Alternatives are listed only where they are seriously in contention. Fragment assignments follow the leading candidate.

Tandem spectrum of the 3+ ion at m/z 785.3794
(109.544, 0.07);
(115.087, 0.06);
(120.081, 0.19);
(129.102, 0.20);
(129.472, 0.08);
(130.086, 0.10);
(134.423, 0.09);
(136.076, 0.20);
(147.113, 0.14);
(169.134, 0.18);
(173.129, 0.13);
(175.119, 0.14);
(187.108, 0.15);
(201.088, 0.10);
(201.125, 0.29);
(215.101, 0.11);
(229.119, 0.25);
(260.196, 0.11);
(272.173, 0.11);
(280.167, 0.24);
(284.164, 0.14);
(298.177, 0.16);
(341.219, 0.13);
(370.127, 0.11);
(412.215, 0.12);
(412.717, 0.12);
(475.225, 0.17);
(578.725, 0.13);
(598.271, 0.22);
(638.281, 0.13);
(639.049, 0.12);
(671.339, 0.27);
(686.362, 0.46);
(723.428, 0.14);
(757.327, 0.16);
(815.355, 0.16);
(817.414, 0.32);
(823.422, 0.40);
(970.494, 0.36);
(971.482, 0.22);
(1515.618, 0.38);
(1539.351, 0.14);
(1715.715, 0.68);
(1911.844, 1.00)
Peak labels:
- imm. F, 120.081
- y1, 175.119
- y2, 272.173
- b3-H2O, 370.127
- y7++, 412.215
- y7++ isotope, 412.717
- y11++, 671.339
- y6, 686.362
- y7, 823.422
- y8, 970.494
Suggested sequence: EEEAAGVVVEEELFHQQGTPR - 90%
Chemical formula: C101H156N28O37
Theoretical neutral mass: 2353.1186 Da
Error: -1.0 ppm
Intensity explained: 25%
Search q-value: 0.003
Protein: Lamin-B1 (LMNB1, P20700)
Residues: 557-577
Species: Homo sapiens
Measured neutral mass: 2353.116 Da
Stretches of unproven order: E1-E10, E11-L13, Q16-T19

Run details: Origin (species): Homo sapiens. Conditions of this sample: strain: HEK293T; material: cells; treatment: insulin; dose: 100 nM; time: 30 min; extract: anti-FLAG immunoprecipitation. Digestion was done with trypsin. For these measurements the instrument was Orbitrap Fusion Lumos. The software merged each recognised isotope cluster into one peak at charge 1.